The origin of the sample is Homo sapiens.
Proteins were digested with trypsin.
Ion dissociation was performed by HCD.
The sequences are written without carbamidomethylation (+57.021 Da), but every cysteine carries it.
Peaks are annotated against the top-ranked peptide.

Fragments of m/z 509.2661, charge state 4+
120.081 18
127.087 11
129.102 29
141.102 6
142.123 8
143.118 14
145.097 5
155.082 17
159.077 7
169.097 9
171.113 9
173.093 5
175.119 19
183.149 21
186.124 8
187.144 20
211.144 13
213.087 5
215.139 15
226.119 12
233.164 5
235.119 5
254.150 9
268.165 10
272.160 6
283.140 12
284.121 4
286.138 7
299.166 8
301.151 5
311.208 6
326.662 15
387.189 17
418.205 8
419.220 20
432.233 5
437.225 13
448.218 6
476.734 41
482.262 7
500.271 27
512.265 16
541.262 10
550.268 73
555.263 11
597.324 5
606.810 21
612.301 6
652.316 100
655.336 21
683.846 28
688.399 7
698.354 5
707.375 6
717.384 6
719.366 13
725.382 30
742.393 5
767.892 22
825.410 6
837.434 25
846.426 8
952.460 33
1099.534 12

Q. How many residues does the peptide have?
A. Residues: 19.

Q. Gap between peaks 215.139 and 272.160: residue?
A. Observed 57.021, residue mass 57.021, matched to glycine (G).

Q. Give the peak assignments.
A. y1 +R (175.119); y3 +QD (418.205); y4 +H (555.263); y5 +P (652.316); y5^2 (326.662); y7 +GK (837.434); y7^2 (419.220); y8 +N[+0.9840] (952.460); y8^2 (476.734); y9 +F (1099.534); y9^2 (550.268); y10^2 +L (606.810); y11^2 +P (655.336); y11^3 (437.225); y12^2 +G (683.846); y13^2 +A (719.366); y14^2 +P (767.892); y14^3 (512.265); y15^2 +D (825.410); b2 +IT (215.139); b3 +G (272.160); b5 +LD (500.271); b6 +P (597.324); b8 +AG (725.382); y9-H2O^2 (541.262); b3-H2O (254.150); b5-H2O (482.262); b8-H2O (707.375); a2 (187.144); GP-CO internal (127.087); PA-CO internal (141.102); GL-CO internal (143.118); GP internal (155.082); TG internal (159.077); PA internal (169.097); GL internal (171.113); PL-CO internal (183.149); GK internal (186.124); PL internal (211.144); DP internal (213.087); PAG internal (226.119); PH internal (235.119); GPL internal (268.165); GLD internal (286.138); N[+0.9840]GK internal (301.151); TGLD internal (387.189); FN[+0.9840]GK internal (448.218); imm F (120.081)

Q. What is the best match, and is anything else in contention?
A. ITGLDPAGPLFN[+0.9840]GKPHQDR (99%)

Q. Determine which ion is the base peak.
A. m/z 652.316 is identified as y5, representing the last 5 residues (PHQDR), charge 1+.